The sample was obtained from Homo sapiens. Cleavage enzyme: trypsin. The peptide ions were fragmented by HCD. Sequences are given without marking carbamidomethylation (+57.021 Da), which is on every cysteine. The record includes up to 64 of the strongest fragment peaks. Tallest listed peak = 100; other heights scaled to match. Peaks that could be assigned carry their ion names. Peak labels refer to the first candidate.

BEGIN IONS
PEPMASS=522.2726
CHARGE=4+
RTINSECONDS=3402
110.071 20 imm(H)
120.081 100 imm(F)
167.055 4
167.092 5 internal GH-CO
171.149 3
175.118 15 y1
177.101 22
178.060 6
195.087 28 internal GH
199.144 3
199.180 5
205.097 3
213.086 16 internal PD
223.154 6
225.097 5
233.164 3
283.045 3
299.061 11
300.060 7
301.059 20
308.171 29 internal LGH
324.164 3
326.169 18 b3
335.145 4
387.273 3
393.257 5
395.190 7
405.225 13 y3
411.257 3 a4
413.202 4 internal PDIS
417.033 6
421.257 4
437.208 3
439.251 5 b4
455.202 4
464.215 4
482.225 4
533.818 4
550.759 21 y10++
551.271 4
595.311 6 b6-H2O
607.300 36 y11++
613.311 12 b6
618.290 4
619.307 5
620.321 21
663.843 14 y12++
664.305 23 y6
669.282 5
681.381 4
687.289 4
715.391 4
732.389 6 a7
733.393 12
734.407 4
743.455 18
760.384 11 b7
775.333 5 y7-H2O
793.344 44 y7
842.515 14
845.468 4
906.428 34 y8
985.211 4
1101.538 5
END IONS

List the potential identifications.
IPDISSFLLGHIEGSDMVR, 0.99